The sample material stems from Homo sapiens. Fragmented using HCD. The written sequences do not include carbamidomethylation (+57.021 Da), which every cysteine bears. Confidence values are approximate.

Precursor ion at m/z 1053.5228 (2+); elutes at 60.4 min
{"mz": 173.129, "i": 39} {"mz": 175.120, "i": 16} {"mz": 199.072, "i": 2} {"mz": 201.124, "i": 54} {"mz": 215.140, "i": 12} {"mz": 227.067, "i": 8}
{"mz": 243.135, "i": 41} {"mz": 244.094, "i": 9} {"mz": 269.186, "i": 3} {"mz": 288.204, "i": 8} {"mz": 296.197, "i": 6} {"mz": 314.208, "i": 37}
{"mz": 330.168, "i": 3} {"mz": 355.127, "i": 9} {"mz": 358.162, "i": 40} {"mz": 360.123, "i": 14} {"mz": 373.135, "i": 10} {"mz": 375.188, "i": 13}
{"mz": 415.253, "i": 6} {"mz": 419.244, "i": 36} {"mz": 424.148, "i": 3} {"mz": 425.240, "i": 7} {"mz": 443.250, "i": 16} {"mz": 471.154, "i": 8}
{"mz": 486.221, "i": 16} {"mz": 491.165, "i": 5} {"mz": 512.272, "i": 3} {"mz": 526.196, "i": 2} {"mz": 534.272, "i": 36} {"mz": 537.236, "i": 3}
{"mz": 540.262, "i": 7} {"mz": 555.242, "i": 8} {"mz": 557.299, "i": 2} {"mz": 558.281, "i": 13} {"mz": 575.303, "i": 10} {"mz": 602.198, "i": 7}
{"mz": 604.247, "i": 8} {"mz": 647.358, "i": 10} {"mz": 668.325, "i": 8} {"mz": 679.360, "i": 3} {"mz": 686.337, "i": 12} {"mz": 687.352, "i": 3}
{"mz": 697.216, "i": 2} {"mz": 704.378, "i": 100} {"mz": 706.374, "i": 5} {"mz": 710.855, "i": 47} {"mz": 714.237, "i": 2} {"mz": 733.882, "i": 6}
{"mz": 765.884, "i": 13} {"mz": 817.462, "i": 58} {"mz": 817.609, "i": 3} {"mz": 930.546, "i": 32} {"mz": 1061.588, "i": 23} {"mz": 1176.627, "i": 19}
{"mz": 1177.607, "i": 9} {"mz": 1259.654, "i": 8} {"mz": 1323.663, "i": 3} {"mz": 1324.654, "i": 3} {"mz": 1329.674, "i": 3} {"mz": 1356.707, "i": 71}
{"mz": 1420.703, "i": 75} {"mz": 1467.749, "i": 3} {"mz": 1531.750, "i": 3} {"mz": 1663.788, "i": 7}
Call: SILEDQPM[+15.9949]DMLLGLDMLR, 0.99
Mods: oxidation on M8
Chemical formula: C89H152N22O30S3
Monoisotopic mass: 2105.0207 Da
Backbone bonds with an ion: 15 of 17
Protein's organism: Homo sapiens
Order not shown by the fragments: S1-I2, M8-D9
Marked peaks: a2 (173.13), y1 (175.12), b2 (201.12), LE-CO internal (215.14), LE internal (243.14), DQ internal (244.09), y2 (288.20), b3-H2O (296.20), b3 (314.21), EDQ-H2O internal (355.13), LED internal (358.16), PM[+15.9949]D internal (360.12), EDQ internal (373.14), a4 (415.25), y3 (419.24), b4-H2O (425.24), b4 (443.25), LEDQ internal (486.22), PM[+15.9949]DM internal (491.17), y4 (534.27), b5 (558.28), PM[+15.9949]DML internal (604.25), y5 (647.36), b6-H2O (668.33), b6 (686.34), y6-NH3 (687.35), y6 (704.38), y12++ (710.86), y13-H2O++ (765.88), y7 (817.46), y8 (930.55), y9 (1061.59), y11-CH4SO (1259.65), y11 (1323.66), y12-CH4SO (1356.71), y12 (1420.70), y14 (1663.79)